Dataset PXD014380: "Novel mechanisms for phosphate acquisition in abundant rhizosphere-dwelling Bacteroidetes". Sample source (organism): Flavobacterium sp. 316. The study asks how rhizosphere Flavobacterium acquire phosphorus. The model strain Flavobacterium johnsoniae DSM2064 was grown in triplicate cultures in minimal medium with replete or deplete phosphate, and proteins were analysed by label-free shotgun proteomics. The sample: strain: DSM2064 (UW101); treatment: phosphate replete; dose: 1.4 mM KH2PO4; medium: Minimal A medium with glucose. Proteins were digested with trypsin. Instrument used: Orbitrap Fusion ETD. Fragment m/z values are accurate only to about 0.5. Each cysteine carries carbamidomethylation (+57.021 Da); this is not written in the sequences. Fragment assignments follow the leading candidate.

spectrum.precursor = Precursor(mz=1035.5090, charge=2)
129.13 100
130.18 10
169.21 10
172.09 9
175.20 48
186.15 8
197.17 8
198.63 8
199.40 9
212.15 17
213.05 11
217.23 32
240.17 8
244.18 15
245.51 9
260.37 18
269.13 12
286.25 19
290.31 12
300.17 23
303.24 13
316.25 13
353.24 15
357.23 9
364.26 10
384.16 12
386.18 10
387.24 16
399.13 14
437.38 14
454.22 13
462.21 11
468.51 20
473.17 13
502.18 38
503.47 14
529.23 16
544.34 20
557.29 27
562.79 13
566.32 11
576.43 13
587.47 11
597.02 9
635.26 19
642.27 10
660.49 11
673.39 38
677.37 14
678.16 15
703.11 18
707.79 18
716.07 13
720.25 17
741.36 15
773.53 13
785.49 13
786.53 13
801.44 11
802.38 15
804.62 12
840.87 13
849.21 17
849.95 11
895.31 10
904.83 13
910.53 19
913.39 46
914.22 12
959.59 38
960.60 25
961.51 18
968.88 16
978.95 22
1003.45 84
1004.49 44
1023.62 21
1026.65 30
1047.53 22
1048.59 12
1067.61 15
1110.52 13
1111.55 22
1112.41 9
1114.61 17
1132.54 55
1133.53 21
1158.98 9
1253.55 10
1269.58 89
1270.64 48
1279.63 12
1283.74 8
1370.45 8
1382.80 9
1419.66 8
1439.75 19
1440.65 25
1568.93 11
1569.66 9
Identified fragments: 175.20 y1 | 303.24 y2 | 544.34 y4 | 673.39 y5 | 1003.45 y8 | 1132.54 y9 | 1269.58 y10 | 635.26 y10++ | 1382.80 y11 | 1439.75 y12 | 913.39 y15++ | 978.95 y16++ | 502.18 b4 | 801.44 b7 | 1067.61 b9 | 217.23 a2 | 1026.65 prec-H2O++ | 1004.49 y8 isotope | 1133.53 y9 isotope | 1270.64 y10 isotope
Call: IMKEEGIHEGCIEQIQR (prob. 0.99)
Modifications: only the fixed ones; Observed mass: 2069.003 Da; Stretches of unproven order: K3-E4, G10-I12, Q14-I15